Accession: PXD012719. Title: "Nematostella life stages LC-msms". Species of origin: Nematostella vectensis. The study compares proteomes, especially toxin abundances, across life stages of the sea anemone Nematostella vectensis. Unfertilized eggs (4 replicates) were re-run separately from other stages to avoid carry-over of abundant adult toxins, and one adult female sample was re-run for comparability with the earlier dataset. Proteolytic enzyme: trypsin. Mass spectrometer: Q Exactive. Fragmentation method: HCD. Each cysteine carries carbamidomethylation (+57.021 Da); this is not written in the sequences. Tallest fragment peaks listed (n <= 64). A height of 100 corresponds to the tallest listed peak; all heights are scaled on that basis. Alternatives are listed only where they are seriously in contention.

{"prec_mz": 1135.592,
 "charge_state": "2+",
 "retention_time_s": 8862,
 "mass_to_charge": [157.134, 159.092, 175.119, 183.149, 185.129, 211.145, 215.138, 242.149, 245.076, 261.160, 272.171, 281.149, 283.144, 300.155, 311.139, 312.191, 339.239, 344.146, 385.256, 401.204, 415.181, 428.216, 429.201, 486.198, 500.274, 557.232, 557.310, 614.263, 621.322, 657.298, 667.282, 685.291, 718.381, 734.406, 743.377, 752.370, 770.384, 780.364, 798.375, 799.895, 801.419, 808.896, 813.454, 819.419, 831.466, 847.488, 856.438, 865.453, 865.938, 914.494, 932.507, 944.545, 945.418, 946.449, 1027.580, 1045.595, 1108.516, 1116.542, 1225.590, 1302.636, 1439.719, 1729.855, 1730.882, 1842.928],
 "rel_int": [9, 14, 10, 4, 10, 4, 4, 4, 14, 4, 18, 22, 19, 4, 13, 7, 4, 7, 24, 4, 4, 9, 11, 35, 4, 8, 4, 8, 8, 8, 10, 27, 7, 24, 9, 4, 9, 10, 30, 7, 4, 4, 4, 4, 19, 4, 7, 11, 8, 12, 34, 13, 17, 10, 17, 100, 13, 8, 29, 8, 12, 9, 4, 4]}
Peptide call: TPIKYDTLIPSWDAGALFYV
Estimated probability: 0.90
Modifications: none; Theoretical neutral mass: 2269.1671 Da; Share of listed intensity explained: 43%; Bond coverage: 9 of 19; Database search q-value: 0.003; Observed mass: 2269.169 Da; Termini: one end was not made by the enzyme; Residues whose order the peaks leave open: T1-I3, K4-D6, P10-A14, G15-A16, Y19-V20
Peak annotations:
  159.092 W immonium
  242.149 int GAL
  281.149 y2
  312.191 b3
  339.239 int PIK
  428.216 y3
  486.198 int PSWD
  557.232 int PSWDA
  718.381 b6
  801.419 b14²⁺
  819.419 b7
  856.438 b16-H2O²⁺
  865.453 b16²⁺
  914.494 b8-H2O
  932.507 b8
  1027.580 b9-H2O
  1045.595 b9
  1225.590 y11
  1729.855 b16
  1842.928 b17